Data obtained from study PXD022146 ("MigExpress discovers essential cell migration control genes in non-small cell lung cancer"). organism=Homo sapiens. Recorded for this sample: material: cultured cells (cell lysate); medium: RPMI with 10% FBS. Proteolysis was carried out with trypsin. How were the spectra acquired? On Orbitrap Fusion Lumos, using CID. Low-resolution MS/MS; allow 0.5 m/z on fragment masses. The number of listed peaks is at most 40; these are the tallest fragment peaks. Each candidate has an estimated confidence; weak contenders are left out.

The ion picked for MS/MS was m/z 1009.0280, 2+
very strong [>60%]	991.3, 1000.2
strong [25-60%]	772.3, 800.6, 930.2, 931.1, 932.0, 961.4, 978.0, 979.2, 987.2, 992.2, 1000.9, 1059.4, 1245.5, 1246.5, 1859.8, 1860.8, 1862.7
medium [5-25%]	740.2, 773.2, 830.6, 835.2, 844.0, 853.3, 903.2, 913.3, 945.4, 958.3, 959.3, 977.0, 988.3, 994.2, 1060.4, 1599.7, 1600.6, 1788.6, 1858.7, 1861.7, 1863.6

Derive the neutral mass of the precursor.
2016.041 Da; that is (m/z − 1.00728) times 2.

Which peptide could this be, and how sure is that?
* (tmt)-TSPQEGERYNYSK(tmt) (confidence 99%)

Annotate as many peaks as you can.
y4+ at 740.2, b5+ at 772.3, b5+ iso1 at 773.2, y11++ at 800.6, y12++ at 844.0, y5+ at 903.2, b7+ at 958.3, b7+ iso1 at 959.3, prec-H2O++ at 1000.2, prec-NH3++ at 1000.9, y6+ at 1059.4, y6+ iso1 at 1060.4, y8+ at 1245.5, y8+ iso1 at 1246.5, y11+ at 1599.7, y11+ iso1 at 1600.6

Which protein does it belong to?
DNA-dependent protein kinase catalytic subunit (PRKDC, P78527), residues 1322 to 1334.

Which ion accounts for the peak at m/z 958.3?
That peak, m/z 958.3, is b7+: the first 7 residues (TSPQEGE), charge 1+.